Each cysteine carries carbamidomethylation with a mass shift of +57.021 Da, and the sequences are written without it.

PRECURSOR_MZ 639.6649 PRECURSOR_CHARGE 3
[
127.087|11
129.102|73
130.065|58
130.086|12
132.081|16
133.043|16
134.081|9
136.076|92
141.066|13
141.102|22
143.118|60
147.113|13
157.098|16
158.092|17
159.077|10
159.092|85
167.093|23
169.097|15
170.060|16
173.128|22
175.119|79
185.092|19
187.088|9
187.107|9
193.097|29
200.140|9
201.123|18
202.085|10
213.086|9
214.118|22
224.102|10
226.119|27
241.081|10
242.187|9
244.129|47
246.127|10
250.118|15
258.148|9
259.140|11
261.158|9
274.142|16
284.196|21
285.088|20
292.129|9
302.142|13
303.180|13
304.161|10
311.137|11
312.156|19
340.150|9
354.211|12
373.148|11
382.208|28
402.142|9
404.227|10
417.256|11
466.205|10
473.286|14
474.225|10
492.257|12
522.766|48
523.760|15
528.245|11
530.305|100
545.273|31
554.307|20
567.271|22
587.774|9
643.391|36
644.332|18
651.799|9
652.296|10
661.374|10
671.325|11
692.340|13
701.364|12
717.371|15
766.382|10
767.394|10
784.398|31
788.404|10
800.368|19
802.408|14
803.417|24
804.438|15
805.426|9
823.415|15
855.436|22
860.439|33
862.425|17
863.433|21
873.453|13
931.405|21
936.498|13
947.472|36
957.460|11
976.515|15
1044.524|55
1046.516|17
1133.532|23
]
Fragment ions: no ion series assigned
Best hit: none found
Neutral mass: 1915.973 Da

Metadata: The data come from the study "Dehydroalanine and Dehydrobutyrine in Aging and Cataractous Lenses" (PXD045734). The sample originates from Homo sapiens. Recorded for this sample: material: lens fiber cells; extract: urea-insoluble fraction; lens region: cortex. The peptides result from digestion with trypsin. Instrument and fragmentation method: Q Exactive, HCD.